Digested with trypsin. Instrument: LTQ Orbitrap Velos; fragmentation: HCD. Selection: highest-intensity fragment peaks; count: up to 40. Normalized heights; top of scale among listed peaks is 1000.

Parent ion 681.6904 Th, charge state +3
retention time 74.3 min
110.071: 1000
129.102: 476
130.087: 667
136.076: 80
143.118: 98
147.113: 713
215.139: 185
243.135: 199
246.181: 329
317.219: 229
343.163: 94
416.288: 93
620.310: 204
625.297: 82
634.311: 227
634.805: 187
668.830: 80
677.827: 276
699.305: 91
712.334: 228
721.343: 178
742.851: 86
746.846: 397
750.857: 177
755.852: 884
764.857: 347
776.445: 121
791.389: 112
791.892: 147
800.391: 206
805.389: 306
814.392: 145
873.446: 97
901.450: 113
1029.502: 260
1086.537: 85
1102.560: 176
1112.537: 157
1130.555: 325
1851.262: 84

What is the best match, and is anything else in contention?
IEEIREMQTHSSSVVAVK, very high

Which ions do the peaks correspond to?
110.071 = imm. H, 129.102 = y1-18, 130.087 = y1-17, 147.113 = y1, 215.139 = a2, 243.135 = b2, 246.181 = y2, 317.219 = y3, 416.288 = y4, 634.311 = b10(2+), 677.827 = b11(2+), 712.334 = b12-18(2+), 721.343 = b12(2+), 755.852 = b13-18(2+), 764.857 = b13(2+), 805.389 = b14-18(2+), 814.392 = b14(2+), 873.446 = a7, 901.450 = b7, 1029.502 = b8, 1102.560 = a9, 1112.537 = b9-18, 1130.555 = b9

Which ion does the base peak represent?
Assignment for m/z 110.071: imm. H, i.e. the immonium ion of histidine.